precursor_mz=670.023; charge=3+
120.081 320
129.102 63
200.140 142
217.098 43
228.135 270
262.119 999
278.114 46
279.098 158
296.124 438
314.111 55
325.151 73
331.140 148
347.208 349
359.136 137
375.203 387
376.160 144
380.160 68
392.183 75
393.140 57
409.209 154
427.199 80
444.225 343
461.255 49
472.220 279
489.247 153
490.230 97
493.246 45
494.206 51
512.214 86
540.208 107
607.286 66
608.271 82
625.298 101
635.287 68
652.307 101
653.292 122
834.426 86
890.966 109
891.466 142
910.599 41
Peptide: NLIDDIKSHNDVLNIER 60%; alternatively something unlisted 40%
Measured neutral mass: 2007.047 Da
Identified fragments: b2 (228.135), a2 (200.140), y15^2 iso1 (891.466), y15^2 (890.966), y14^2 (834.426)

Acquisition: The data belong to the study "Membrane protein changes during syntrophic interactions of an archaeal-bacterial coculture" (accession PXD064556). The study covers Nitratidesulfovibrio vulgaris str. Hildenborough and Methanococcus maripaludis S2. Conditions of this sample: treatment: monoculture; material: whole cells; medium: CCMA medium, anaerobic, 37 °C; time: stationary phase. Proteins were digested with trypsin. How were the spectra acquired? On Orbitrap Exploris 480, using HCD.